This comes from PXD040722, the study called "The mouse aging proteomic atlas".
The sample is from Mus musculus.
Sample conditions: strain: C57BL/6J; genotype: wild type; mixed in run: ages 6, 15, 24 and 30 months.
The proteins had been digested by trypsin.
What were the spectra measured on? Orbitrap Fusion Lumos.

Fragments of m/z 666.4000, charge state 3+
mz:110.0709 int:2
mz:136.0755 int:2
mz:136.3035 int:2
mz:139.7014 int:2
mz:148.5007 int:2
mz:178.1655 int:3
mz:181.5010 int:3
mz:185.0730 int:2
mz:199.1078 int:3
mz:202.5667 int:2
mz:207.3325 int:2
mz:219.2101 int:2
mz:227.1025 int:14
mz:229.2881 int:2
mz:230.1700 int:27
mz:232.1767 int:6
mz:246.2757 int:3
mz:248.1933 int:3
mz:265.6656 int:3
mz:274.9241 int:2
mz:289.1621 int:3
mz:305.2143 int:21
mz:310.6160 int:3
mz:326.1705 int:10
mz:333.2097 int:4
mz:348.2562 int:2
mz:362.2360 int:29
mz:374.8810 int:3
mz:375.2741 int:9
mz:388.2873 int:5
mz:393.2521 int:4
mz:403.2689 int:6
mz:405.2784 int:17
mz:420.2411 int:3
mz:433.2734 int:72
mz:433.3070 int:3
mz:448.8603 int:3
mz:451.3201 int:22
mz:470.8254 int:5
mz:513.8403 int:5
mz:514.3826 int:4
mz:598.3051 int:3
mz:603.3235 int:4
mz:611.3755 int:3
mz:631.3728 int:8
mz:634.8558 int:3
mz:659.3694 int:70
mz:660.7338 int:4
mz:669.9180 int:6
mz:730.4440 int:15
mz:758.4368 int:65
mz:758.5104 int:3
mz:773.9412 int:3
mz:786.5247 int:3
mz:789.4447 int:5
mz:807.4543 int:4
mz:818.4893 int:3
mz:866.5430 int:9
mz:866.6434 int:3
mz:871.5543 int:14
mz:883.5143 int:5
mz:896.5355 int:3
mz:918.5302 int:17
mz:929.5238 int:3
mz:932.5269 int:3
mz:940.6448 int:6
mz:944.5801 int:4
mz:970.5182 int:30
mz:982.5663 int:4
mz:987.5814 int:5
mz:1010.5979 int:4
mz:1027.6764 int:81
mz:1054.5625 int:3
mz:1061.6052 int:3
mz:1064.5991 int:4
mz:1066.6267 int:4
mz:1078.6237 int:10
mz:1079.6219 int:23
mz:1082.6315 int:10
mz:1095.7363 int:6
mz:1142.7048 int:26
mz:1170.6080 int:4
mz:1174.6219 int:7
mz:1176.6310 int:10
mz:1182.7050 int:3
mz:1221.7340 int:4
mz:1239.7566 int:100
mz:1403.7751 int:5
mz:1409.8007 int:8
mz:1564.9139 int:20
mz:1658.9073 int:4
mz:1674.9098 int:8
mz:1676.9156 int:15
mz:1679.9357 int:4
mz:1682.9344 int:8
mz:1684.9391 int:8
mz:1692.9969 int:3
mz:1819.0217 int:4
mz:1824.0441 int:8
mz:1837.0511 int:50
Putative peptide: (tmtpro)-GAPEVPDSGK(tmtpro)K(tmtpro)
Certainty: high, 99%
Formula: C70[13C]21H152N16[15N]6O26; Share of listed intensity explained: 59%; Backbone bonds with an ion: 8 of 10; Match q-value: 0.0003; From protein: Triadin (Trdn, E9Q9K5); Residues: 552-562; Taxon: Mus musculus; Precursor neutral mass: 1996.178 Da; Residues whose order the peaks leave open: P3-E4, G9-K10
Ion assignments: {"int. PE-CO": 199.1078, "int. PE": 227.1025, "whole tag": 305.2143, "int. PEV": 326.1705, "b1+": 362.2360, "a2+": 405.2784, "b2+": 433.2734, "y1-H2O+": 433.3070, "y1+": 451.3201, "y3++": 470.8254, "y6-H2O++": 611.3755, "a4+": 631.3728, "b4+": 659.3694, "y7++": 669.9180, "a5+": 730.4440, "b5+": 758.4368, "b10++": 773.9412, "int. PDSGK(tmtpro)": 789.4447, "y10++": 818.4893, "y3+": 940.6448, "b7+": 970.5182, "y4+": 1027.6764, "y5+": 1142.7048, "y6+": 1239.7566, "y9+": 1564.9139}